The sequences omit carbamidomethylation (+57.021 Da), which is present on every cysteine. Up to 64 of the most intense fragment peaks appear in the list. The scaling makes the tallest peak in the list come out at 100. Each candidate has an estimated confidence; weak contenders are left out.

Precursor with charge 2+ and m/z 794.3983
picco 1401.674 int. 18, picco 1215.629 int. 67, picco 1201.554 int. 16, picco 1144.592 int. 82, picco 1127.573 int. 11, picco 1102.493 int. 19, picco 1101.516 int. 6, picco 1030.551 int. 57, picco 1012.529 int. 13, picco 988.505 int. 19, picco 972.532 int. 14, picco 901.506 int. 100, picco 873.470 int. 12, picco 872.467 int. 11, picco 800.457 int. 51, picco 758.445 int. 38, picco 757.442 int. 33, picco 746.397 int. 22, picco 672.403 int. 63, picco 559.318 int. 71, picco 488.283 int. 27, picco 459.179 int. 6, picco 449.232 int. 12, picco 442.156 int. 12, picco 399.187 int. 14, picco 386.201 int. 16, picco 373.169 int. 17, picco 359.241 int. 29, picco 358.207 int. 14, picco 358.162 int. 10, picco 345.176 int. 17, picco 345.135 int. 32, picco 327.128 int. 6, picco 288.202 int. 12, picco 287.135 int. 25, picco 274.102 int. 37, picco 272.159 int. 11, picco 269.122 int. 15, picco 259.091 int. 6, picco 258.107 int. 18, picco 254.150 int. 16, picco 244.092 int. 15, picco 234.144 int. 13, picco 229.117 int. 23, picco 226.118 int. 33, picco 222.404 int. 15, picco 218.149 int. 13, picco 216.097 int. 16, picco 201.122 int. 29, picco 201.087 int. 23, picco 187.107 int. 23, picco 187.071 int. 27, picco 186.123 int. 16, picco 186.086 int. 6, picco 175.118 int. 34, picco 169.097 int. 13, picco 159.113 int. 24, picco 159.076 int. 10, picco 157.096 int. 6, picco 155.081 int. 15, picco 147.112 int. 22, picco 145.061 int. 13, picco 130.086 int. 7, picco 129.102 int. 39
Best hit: VSGEANETQIAEALR
Estimated probability: 99%
Other possibilities: none in contention
Monoisotopic mass: 1586.7900 Da
Precursor mass error: -5.0 ppm
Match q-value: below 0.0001
Residues whose order the peaks leave open: V1-S2, G3-E4
Fragment annotation:
175.118,y1
288.202,y2
359.241,y3
488.283,y4
559.318,y5
672.403,y6
800.457,y7
901.506,y8
1030.551,y9
1144.592,y10
1215.629,y11
187.107,b2
373.169,b4
1012.529,y9-H2O
1127.573,y10-NH3
169.097,b2-H2O
226.118,b3-H2O
159.113,a2
345.176,a4
145.061,int SG
159.076,int GE-CO
186.086,int AN
187.071,int GE
201.087,int EA
216.097,int NE-CO
244.092,int NE
258.107,int GEA
274.102,int SGE

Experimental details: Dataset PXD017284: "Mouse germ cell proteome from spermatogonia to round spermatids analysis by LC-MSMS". Species sampled: Mus musculus. Proteomic profiling of mouse male germ cells isolated at nine sub-stages of spermatogenesis, from spermatogonia through meiosis to round spermatids. Each sample's peptides were split into five high-pH fractions and each fraction was analysed three times. Sample conditions: material: male germ cells; fraction: fraction 1. The proteins underwent trypsin digestion. The fragmentation method was HCD, and the measurements were made on Q Exactive HF.